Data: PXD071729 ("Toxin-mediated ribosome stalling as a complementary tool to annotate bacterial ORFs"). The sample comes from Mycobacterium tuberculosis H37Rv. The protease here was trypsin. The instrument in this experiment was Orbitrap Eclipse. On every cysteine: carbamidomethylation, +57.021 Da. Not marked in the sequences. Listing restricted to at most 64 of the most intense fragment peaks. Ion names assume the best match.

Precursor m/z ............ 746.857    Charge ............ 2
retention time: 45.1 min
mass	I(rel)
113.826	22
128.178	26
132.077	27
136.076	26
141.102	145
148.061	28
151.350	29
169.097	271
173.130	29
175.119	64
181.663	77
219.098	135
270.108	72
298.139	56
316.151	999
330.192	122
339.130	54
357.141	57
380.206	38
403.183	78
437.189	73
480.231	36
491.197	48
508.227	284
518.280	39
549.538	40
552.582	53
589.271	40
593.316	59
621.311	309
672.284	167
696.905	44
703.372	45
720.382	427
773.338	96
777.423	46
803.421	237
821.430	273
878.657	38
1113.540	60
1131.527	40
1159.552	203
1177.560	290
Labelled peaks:
148.06	y1 +E
219.10	y2 +A
316.15	y3 +P
403.18	y4 +S
672.28	y7 +PDG
773.34	y8 +T
437.19	b4
508.23	b5 +A
621.31	b6 +I
720.38	b7 +V
821.43	b8 +T
1177.56	b12
298.14	y3-H2O
491.20	b5-NH3
803.42	b8-H2O
1159.55	b12-H2O
480.23	a5
593.32	a6
141.10	int PA-CO
169.10	int PA
270.11	int PDG
357.14	int PDGS
Sequence: NQGHAIVTPDGSPAE [confident, 99%]
Intensity explained: 82%
Bonds covered: 9 of 14
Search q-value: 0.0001
Organism: Mycobacterium tuberculosis
Residues whose order the peaks leave open: N1-H4, P9-G11